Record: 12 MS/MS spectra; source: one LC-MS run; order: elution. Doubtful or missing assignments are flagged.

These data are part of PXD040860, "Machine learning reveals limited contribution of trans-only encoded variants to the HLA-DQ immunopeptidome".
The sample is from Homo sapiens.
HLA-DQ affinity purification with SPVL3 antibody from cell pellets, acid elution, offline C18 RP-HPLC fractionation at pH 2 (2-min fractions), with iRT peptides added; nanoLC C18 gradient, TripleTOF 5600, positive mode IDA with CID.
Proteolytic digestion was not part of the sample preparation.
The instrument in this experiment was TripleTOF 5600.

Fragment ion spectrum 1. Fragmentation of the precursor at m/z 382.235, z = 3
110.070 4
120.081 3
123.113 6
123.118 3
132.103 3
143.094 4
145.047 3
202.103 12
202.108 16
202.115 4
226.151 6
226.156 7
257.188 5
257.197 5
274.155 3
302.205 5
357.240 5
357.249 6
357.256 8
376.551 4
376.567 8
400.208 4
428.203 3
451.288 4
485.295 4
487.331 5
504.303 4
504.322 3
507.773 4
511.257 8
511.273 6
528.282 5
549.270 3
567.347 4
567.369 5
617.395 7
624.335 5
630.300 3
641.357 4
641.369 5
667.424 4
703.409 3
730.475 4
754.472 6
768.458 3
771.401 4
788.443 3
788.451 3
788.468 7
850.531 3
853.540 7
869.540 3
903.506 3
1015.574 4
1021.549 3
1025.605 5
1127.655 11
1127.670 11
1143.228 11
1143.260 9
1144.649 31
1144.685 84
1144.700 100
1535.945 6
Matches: {"KYVHLFPKL": 0.90}
Modified residues: none; Formula: C58H89N13O11; Calculated mass: 1143.6805 Da; Cleavages seen: 6 of 8; Protein: U5 small nuclear ribonucleoprotein 200 kDa helicase (SNRNP200, O75643); Organism: Homo sapiens
Identified fragments: 132.103 (y1); 357.249 (y3); 504.322 (y4); 617.395 (y5); 754.472 (y6); 853.540 (y7); 528.282 (b4); 641.369 (b5); 788.443 (b6); 274.155 (b2-H2O); 511.273 (b4-NH3); 624.335 (b5-NH3); 771.401 (b6-NH3); 376.551 (precursor-NH3+++); 1144.685 (precursor); 110.070 (immonium H); 120.081 (immonium F)

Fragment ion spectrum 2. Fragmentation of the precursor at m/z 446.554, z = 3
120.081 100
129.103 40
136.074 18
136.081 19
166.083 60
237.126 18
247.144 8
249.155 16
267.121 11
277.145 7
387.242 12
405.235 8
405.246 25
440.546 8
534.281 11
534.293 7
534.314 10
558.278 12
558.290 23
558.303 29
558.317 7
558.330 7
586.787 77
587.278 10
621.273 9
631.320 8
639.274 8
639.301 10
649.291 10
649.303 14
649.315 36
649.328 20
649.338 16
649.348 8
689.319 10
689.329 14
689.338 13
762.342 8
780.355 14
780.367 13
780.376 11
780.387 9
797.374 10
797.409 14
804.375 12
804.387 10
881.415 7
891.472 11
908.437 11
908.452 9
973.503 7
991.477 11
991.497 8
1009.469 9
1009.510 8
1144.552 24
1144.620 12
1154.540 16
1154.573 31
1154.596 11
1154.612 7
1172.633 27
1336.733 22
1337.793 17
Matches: {"KYLEDMKTYF": 0.98}
Modified residues: none; Formula: C63H92N12O18S; Calculated mass: 1336.6373 Da; Cleavages seen: 7 of 9; Protein: Serpin B10 (SERPINB10, P48595); Organism: Homo sapiens
Identified fragments: 166.083 (y1); 558.290 (y4); 689.329 (y5); 804.375 (y6); 405.246 (b3); 534.293 (b4); 649.315 (b5); 780.355 (b6); 908.452 (b7); 1009.510 (b8); 586.787 (b9++); 387.242 (b3-H2O); 631.320 (b5-H2O); 762.342 (b6-H2O); 991.497 (b8-H2O); 1154.540 (b9-H2O); 440.546 (precursor-H2O+++); 120.081 (immonium F); 136.074 (immonium Y)

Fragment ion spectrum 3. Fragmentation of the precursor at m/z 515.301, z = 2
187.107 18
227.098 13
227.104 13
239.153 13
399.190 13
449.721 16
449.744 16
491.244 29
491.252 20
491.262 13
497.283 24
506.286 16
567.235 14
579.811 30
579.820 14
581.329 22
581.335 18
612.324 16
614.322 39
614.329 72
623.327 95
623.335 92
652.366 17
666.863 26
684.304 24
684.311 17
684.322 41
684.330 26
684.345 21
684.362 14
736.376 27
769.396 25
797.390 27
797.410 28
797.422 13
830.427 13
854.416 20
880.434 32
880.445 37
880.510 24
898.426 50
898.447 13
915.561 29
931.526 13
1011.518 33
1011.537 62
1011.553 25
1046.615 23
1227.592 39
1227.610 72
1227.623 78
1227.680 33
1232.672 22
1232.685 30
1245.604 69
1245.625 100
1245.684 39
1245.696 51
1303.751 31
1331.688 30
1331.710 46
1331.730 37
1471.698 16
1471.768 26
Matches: unassigned

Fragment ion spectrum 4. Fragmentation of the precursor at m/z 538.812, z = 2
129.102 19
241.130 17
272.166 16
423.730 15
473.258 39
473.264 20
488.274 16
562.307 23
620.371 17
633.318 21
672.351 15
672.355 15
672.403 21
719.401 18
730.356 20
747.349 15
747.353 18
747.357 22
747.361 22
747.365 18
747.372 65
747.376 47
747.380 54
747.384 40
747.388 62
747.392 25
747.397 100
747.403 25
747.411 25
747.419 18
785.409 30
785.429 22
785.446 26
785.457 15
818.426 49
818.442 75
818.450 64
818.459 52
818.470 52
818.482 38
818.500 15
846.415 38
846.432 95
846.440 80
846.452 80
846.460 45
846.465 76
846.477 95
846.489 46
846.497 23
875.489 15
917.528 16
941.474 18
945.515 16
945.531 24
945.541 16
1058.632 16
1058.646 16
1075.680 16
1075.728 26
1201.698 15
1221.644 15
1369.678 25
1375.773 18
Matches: {"RELYANVVL": 0.90}
Modified residues: none; Formula: C49H81N13O14; Calculated mass: 1075.6026 Da; Cleavages seen: 4 of 8; Protein: E3 ubiquitin-protein ligase UHRF1 (UHRF1, Q96T88); Organism: Homo sapiens
Identified fragments: 562.307 (b4); 747.380 (b6); 846.452 (b7); 423.730 (b7++); 945.515 (b8); 473.264 (b8++); 730.356 (b6-NH3); 818.459 (a7); 917.528 (a8)

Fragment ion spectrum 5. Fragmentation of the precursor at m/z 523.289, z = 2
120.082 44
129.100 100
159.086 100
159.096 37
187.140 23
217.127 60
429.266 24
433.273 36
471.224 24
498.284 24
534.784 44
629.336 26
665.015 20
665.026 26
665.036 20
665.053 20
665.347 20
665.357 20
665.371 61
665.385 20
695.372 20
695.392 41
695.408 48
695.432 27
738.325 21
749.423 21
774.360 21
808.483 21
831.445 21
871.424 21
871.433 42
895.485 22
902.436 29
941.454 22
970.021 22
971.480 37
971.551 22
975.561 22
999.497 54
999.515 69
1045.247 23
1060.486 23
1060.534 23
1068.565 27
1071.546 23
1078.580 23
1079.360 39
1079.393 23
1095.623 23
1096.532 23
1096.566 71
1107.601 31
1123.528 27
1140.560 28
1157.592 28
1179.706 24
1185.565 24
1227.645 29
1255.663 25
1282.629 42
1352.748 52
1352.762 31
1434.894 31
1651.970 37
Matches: no confident match
Part of the spectrum fits: PPFEVRGANQWIKFKSVS [z=4] - 471.224 (b4); 695.408 (y6); 808.483 (y7); 1096.566 (b10); 1282.629 (b11)

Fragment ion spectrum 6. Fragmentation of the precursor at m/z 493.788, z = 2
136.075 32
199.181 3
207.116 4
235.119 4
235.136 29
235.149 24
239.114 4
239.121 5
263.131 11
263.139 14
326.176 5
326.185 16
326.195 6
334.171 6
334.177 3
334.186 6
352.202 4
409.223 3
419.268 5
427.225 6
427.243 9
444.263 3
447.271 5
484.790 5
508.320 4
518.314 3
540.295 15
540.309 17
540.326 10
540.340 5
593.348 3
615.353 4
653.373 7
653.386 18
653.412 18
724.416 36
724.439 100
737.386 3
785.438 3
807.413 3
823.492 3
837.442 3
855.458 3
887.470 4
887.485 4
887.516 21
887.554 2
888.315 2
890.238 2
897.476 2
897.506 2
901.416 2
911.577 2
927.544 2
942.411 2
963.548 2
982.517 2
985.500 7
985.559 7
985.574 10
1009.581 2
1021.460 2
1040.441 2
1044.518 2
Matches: {"VYAILTHGI": 0.98}
Modified residues: none; Formula: C47H75N11O12; Calculated mass: 985.5597 Da; Cleavages seen: 7 of 8
Identified fragments: 326.185 (y3); 427.225 (y4); 540.309 (y5); 653.386 (y6); 724.439 (y7); 887.485 (y8); 444.263 (y8++); 263.139 (b2); 334.177 (b3); 447.271 (b4); 855.458 (b8); 409.223 (y4-H2O); 837.442 (b8-H2O); 235.149 (a2); 419.268 (a4); 484.790 (precursor-H2O++); 239.114 (internal TH); 334.186 (internal LTH-H2O); 352.202 (internal LTH); 136.075 (immonium Y)

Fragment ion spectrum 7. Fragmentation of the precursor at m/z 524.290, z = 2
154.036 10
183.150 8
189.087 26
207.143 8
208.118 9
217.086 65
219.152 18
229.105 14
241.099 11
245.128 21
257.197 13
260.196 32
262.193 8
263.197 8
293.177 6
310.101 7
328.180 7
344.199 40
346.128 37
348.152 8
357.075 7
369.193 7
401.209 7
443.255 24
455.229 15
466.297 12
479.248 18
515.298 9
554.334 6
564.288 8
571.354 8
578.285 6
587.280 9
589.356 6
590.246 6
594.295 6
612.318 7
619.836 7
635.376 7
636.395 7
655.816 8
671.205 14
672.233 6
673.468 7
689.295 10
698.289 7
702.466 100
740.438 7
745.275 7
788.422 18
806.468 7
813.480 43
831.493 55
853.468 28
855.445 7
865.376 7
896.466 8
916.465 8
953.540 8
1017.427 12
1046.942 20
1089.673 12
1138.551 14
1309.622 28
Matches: {"SEEPFVVKL": 0.85, "none of these": 0.15}
Modified residues: none; Formula: C49H78N10O15; Calculated mass: 1046.5648 Da; Cleavages seen: 6 of 8; Protein: Exonuclease 3'-5' domain-containing protein 2 (EXD2, Q9NVH0); Organism: Homo sapiens
Identified fragments: 260.196 (y2); 702.466 (y6); 831.493 (y7); 217.086 (b2); 346.128 (b3); 590.246 (b5); 689.295 (b6); 916.465 (b8); 813.480 (y7-H2O); 189.087 (a2); 515.298 (precursor-H2O++); 245.128 (internal PF); 344.199 (internal PFV); 571.354 (internal PFVVK)

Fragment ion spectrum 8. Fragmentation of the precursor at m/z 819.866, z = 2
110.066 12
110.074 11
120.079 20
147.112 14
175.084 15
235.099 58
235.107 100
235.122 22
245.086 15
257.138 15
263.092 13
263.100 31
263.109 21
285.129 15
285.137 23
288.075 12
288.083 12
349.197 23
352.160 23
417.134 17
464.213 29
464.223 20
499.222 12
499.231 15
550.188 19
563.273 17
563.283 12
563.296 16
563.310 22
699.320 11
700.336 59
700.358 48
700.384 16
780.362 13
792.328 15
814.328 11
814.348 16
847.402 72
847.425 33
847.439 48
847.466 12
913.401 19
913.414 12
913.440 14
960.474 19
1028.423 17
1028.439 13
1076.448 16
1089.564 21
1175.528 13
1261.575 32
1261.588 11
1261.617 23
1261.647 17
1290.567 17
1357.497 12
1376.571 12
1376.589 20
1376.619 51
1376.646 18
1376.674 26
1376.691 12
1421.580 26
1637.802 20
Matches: {"DFDGDEIFHVDMAK": 0.99}
Modified residues: none; Formula: C72H103N17O25S; Calculated mass: 1637.7032 Da; Cleavages seen: 11 of 13; Protein: HLA class II histocompatibility antigen, DR alpha chain (HLA-DRA, P01903); Organism: Homo sapiens
Identified fragments: 147.112 (y1); 349.197 (y3); 464.213 (y4); 563.283 (y5); 700.336 (y6); 847.402 (y7); 960.474 (y8); 1089.564 (y9); 1261.588 (y11); 1376.619 (y12); 263.100 (b2); 550.188 (b5); 792.328 (b7); 1076.448 (b9); 1175.528 (b10); 1290.567 (b11); 1421.580 (b12); 245.086 (b2-H2O); 417.134 (b4-H2O); 235.107 (a2); 257.138 (internal FH-CO); 285.137 (internal FH); 288.083 (internal DGD); 352.160 (internal HVD); 499.231 (internal FHVD); 110.074 (immonium H); 120.079 (immonium F)

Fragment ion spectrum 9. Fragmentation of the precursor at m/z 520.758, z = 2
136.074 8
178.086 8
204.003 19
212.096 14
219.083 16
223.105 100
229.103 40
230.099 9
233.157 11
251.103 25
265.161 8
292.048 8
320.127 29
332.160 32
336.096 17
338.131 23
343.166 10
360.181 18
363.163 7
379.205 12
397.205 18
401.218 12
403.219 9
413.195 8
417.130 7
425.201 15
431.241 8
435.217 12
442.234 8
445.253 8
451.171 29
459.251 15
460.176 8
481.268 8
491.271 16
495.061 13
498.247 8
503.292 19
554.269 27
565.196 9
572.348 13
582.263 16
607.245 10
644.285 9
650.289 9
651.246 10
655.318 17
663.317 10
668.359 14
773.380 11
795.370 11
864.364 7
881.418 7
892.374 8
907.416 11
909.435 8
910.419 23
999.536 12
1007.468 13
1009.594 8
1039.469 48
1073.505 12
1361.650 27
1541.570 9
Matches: {"SYSMIVNNL": 0.98}
Modified residues: none; Formula: C45H73N11O15S; Calculated mass: 1039.5008 Da; Cleavages seen: 7 of 8; Protein: Calcyclin-binding protein (CACYBP, Q9HB71); Organism: Homo sapiens
Identified fragments: 360.181 (y3); 459.251 (y4); 572.348 (y5); 251.103 (b2); 338.131 (b3); 582.263 (b5); 795.370 (b7); 909.435 (b8); 343.166 (y3-NH3); 442.234 (y4-NH3); 773.380 (y7-NH3); 320.127 (b3-H2O); 451.171 (b4-H2O); 663.317 (b6-H2O); 892.374 (b8-NH3); 223.105 (a2); 554.269 (a5); 881.418 (a8); 332.160 (internal SMI); 136.074 (immonium Y)

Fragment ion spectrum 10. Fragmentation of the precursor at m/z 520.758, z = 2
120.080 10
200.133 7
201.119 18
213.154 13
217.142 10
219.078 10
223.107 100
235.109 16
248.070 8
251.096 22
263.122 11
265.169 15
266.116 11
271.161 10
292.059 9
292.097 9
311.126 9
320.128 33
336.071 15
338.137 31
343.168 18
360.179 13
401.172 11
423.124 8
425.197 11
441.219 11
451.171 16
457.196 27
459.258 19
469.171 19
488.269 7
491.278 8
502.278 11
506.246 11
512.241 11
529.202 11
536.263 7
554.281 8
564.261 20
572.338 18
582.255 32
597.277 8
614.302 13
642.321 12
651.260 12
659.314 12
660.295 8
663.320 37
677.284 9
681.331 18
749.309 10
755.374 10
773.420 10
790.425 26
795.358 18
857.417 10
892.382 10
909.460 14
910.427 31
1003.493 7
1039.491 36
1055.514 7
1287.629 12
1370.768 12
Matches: {"SYSMIVNNL": 0.90}
Modified residues: none; Formula: C45H73N11O15S; Calculated mass: 1039.5008 Da; Cleavages seen: 6 of 8; Protein: Calcyclin-binding protein (CACYBP, Q9HB71); Organism: Homo sapiens
Identified fragments: 360.179 (y3); 459.258 (y4); 572.338 (y5); 790.425 (y7); 251.096 (b2); 338.137 (b3); 469.171 (b4); 582.255 (b5); 681.331 (b6); 795.358 (b7); 343.168 (y3-NH3); 320.128 (b3-H2O); 451.171 (b4-H2O); 564.261 (b5-H2O); 663.320 (b6-H2O); 892.382 (b8-NH3); 223.107 (a2); 512.241 (precursor-NH3++); 219.078 (internal SM)

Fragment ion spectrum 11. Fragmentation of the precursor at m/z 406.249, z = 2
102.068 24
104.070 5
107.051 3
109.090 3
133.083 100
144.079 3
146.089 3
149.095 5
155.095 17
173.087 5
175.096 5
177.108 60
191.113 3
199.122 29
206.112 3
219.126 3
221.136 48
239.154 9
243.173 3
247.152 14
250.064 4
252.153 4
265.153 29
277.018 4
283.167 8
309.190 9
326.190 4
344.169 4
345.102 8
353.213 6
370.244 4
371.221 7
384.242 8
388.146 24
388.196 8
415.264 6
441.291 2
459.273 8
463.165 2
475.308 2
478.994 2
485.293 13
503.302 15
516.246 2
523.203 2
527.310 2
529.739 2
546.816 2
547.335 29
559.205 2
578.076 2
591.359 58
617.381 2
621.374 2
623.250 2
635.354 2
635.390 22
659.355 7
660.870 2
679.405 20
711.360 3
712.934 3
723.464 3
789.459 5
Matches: not identified

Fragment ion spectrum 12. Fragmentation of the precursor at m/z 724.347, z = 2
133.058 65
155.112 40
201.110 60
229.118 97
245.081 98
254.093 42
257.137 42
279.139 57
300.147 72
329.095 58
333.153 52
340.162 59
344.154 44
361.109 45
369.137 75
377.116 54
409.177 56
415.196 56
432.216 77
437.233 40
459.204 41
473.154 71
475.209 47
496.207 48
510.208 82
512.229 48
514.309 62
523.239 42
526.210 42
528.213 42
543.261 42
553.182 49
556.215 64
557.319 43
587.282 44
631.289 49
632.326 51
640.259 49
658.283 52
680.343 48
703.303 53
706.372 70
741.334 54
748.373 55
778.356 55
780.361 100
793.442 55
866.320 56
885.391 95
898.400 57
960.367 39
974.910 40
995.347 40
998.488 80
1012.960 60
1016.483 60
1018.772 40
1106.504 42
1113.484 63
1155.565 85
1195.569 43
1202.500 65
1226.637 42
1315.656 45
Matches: {"EDLDETISIVEAN": 0.75, "none of these": 0.25}
Identified fragments: 133.058 (y1); 333.153 (y3); 432.216 (y4); 632.326 (y6); 245.081 (b2); 703.303 (b6); 1016.483 (b9); 1315.656 (b12); 415.196 (y4-NH3); 340.162 (b3-H2O); 885.391 (b8-H2O); 998.488 (b9-H2O); 1226.637 (b11-H2O); 344.154 (internal DLD)